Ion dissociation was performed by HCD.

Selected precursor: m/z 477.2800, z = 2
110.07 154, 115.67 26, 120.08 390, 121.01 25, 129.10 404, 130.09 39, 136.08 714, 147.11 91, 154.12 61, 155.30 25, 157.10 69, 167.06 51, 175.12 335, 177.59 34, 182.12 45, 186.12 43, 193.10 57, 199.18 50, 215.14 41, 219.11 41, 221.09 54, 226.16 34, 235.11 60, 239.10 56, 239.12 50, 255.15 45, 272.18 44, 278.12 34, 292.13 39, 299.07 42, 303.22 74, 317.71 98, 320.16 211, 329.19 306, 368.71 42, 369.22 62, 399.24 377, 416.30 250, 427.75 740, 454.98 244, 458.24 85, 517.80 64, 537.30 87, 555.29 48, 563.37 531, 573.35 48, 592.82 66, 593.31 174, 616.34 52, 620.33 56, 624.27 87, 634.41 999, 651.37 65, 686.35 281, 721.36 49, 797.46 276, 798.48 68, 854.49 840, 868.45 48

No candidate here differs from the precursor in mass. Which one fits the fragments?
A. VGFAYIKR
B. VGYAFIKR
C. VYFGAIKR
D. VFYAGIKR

(B)

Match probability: 0.90
Peak assignments: 120.08 = imm(F); 129.10 = a2; 136.08 = imm(Y); 157.10 = b2; 175.12 = y1; 193.10 = internal-GY-CO; 219.11 = internal-AF; 221.09 = internal-GY; 235.11 = internal-YA; 292.13 = internal-GYA; 303.22 = y2; 317.71 = y5++; 320.16 = b3; 399.24 = y6++; 416.30 = y3; 427.75 = y7++; 563.37 = y4; 634.41 = y5; 854.49 = y7